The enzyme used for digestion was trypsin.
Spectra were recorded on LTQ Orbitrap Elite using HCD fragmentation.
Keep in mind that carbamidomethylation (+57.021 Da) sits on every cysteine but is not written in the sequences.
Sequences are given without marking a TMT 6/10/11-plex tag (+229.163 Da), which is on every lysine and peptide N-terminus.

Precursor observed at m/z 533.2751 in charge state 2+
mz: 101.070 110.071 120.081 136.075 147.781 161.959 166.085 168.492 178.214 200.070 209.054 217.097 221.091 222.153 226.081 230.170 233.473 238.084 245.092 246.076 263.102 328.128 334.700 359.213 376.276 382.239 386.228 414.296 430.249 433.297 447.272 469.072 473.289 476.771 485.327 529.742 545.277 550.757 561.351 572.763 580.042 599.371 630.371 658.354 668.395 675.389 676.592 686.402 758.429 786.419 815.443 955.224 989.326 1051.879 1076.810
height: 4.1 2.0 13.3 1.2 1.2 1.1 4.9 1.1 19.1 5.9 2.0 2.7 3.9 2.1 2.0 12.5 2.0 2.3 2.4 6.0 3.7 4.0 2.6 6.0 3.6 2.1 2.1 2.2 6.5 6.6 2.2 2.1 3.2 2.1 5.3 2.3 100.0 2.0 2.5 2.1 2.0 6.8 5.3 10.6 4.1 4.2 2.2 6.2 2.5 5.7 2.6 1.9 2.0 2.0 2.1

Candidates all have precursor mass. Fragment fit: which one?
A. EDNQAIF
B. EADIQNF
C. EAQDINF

B, EADIQNF. Matched b and y ion counts: 2 for A, 6 for B and 4 for C.

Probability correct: 0.98
Explained peaks: 166.085 y1; 359.213 b1; 430.249 b2; 545.277 b3; 658.354 b4; 786.419 b5; 263.102 y2-NH3; 101.070 imm Q; 120.081 imm F; 230.170 cleaved tag